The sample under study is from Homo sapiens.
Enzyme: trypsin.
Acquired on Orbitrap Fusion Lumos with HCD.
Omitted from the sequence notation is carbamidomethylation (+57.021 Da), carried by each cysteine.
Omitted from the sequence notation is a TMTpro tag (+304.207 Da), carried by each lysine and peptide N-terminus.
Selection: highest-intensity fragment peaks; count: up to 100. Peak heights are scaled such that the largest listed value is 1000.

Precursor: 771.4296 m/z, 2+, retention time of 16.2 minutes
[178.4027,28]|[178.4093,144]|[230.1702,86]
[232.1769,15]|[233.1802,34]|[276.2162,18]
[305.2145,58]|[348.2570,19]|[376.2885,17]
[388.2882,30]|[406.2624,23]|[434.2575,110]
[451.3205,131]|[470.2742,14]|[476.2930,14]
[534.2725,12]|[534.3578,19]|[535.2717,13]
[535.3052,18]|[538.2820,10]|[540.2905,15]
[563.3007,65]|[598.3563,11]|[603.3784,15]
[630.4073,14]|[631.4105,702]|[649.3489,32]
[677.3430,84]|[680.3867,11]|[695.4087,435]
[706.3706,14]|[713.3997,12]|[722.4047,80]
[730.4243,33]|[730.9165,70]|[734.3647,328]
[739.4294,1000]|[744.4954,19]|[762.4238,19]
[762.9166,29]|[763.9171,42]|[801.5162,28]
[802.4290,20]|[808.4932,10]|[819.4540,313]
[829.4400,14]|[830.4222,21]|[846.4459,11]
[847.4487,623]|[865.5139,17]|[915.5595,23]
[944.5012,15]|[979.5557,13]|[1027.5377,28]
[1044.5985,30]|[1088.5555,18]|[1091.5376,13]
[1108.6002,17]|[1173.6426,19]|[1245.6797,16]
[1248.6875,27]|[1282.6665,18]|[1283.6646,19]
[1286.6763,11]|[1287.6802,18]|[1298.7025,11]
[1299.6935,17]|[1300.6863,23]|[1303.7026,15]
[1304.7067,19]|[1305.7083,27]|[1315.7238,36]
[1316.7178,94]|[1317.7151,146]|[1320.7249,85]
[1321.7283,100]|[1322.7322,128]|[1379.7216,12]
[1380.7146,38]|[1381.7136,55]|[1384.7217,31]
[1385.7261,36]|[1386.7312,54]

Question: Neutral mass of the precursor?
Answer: 1540.845 Da, where the mass equals 2 times (m/z − 1.00728).

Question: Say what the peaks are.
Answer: {"y1": 451.3205, "y2": 598.3563, "y3": 695.4087, "y4": 808.4932, "y5": 865.5139, "y6": 979.5557, "y7": 1108.6002, "b1": 434.2575, "b2": 563.3007, "b3": 677.3430, "b4": 734.3647, "b5": 847.4487, "b6": 944.5012, "b7": 1091.5376, "y2-CH4SO": 534.3578, "y3-CH4SO": 631.4105, "y4-CH4SO": 744.4954, "y5-CH4SO": 801.5162, "y6-CH4SO": 915.5595, "y7-CH4SO": 1044.5985, "b5-H2O": 829.4400, "b5-NH3": 830.4222, "b7-CH4SO": 1027.5377, "a1": 406.2624, "a2": 535.3052, "a3": 649.3489, "a4": 706.3706, "a5": 819.4540, "parent-CH4SO^2": 739.4294, "parent-H2O^2": 762.4238, "parent-NH3^2": 762.9166, "intact tag": 305.2145}

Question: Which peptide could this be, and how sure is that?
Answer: EENGIPM(+15.99)K (prob. 99%)

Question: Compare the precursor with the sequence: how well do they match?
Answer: Expected m/z 771.4281; deviation +2.0 ppm.

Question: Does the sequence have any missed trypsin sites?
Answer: Missed sites: 0.

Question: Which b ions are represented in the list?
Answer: b1, b2, b3, b4, b5, b6 and b7.

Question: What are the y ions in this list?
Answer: y1, y2, y3, y4, y5, y6 and y7.